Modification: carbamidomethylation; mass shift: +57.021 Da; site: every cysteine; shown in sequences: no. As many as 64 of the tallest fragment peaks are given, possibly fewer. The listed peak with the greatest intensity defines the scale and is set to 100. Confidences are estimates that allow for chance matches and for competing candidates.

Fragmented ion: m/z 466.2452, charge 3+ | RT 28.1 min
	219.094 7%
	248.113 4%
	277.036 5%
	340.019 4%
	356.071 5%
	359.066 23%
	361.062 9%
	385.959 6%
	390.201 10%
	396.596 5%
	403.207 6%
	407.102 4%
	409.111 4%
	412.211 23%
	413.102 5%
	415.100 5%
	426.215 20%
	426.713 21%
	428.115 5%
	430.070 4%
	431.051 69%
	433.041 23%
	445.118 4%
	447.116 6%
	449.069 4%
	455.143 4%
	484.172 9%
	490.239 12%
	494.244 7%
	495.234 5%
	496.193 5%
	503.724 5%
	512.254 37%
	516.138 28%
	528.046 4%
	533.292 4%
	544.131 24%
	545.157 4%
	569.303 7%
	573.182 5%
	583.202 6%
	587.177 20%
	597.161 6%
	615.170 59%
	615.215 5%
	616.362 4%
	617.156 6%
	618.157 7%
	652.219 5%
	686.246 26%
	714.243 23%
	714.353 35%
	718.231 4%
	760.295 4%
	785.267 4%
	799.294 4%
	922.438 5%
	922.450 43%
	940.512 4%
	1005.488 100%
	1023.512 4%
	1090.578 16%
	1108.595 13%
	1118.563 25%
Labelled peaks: 714.35 -> b6+; 426.22 -> b7++ +H; 922.45 -> b8+ +A; 1023.51 -> b9+ +T; 512.25 -> b9++; 1005.49 -> b9-H2O+; 1118.56 -> b10-H2O+; 426.71 -> b7++ 13C
Ranking:
1. TIRPMDHATILE (prob. 30%)
2. none of these (prob. 70%)
Observed mass: 1395.714 Da

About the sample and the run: Source organism: Caulobacter vibrioides NA1000. Recorded for this sample: strain: NA1000; medium: PYE. Peptides were generated by digestion with trypsin. MS instrument: timsTOF Pro.